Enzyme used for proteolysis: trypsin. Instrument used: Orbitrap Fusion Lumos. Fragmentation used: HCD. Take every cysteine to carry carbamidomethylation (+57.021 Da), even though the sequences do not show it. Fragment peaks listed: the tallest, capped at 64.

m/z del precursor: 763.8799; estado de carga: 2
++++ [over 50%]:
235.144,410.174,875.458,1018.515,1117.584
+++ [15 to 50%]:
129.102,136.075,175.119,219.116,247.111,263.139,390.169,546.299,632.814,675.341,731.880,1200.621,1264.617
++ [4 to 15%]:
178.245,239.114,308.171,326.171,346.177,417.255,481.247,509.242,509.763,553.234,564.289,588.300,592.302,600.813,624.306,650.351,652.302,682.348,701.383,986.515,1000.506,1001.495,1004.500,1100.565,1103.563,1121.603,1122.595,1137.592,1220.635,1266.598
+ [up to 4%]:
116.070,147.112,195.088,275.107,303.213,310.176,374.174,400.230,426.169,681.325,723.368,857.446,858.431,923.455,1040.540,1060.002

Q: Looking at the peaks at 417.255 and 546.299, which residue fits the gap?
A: Here the gap is 129.044, a match for glutamate (E) with its residue mass of 129.043.

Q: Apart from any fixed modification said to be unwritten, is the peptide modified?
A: Yes; oxidation on M3 and methylation on E5.

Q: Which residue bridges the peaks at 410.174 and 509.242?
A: Peak-to-peak difference 99.068; matches valine (V), residue mass 99.068.

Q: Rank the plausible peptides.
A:
- YVM[Oxidation]VE[Methyl]LSEENKR, 90%

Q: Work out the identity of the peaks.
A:
136.075,imm Y
175.119,y1
219.116,internal-VM[Oxidation]-CO
235.144,a2
247.111,internal-VM[Oxidation]
263.139,b2
303.213,y2
346.177,b3-CH4SO
390.169,internal-M[Oxidation]VE[Methyl]
400.230,y3-NH3
410.174,b3
417.255,y3
481.247,a4
509.242,b4
509.763,y8^2
546.299,y4
588.300,b5-CH4SO
600.813,y10-CH4SO^2
624.306,a5
632.814,y10^2
650.351,y11-CH4SO^2
652.302,b5
675.341,y5
682.348,y11^2
701.383,b6-CH4SO
731.880,precursor-CH4SO^2
857.446,y7-H2O
858.431,y7-NH3
875.458,y7
1000.506,y8-H2O
1001.495,y8-NH3
1018.515,y8
1100.565,y9-NH3
1117.584,y9
1200.621,y10-CH4SO
1264.617,y10

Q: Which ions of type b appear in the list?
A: b2, b3, b4 and b5.